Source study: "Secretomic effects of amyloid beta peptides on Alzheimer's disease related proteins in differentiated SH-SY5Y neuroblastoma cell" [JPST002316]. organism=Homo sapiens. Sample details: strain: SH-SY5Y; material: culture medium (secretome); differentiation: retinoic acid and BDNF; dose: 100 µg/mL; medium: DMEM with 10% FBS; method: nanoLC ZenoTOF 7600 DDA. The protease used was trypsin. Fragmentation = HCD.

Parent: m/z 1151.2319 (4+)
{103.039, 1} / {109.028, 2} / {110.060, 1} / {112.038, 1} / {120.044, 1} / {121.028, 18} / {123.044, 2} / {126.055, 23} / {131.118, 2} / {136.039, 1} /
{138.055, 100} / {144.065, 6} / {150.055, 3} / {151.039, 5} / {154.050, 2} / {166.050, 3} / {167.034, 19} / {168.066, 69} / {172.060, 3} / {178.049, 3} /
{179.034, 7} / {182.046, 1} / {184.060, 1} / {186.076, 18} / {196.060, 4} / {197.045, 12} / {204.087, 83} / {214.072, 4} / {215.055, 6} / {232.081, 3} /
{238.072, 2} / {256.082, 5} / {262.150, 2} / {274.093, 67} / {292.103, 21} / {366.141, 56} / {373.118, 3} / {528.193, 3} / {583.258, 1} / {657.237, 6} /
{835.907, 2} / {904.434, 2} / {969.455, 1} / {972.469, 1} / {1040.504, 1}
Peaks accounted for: no assignments
Rank 1: no peptide assigned
Measured neutral mass: 4600.898 Da